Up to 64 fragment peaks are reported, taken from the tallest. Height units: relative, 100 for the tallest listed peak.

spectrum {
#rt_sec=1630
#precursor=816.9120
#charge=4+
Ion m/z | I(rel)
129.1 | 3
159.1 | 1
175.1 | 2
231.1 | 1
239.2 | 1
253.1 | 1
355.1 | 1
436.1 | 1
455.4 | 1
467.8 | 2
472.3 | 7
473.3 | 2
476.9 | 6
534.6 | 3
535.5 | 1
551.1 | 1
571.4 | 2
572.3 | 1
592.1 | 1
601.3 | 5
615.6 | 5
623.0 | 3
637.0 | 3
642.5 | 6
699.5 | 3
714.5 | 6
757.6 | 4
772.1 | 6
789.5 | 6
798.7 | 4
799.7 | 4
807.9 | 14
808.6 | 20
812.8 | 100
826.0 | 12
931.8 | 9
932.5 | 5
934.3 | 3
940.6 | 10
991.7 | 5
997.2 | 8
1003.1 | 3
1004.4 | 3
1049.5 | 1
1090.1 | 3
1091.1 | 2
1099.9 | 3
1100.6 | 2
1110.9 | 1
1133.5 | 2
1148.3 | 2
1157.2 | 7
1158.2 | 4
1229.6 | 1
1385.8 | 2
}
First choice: VRTTLKGDQSWITKHDDSEDHTIEPLSR
Confidence: 99%
Modifications: none | Formula: C139H222N42O49 | Precursor mass error: +0.6 ppm | Backbone bonds with an ion: 14 of 27 | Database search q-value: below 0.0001 | From protein: Zinc finger protein 185 (Zfp185, G5E8W8) | Protein positions: 31-58 | Species: Mus musculus | Measured neutral mass: 3263.619 Da
Identified fragments:
y4 472.3
y4 13C 473.3
y8++ 476.9
y9++ 534.6
b5 571.4
y5 601.3
b11++ 637.0
y11++ 642.5
b6 699.5
y6 714.5
y13++ 757.6
b14++ 807.9
precursor-H2O++++ 812.8
y14++ 826.0
b16++ 934.3
y16++ 940.6
b17++ 991.7
y17++ 997.2
y18++ 1090.1
b19++ 1099.9
b20++ 1157.2

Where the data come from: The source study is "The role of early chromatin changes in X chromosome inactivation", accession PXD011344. Sample species: Mus musculus. Recorded for this sample: strain: TX1072 female embryonic stem cell line or derived clone; material: embryonic stem cell nuclear extract; extract: anti-FLAG immunoprecipitation, on-bead digest. The sample was digested using trypsin. The measurements used Orbitrap Fusion as the mass spectrometer and HCD for fragmentation. MS2 resolution: low (0.5 m/z tolerance).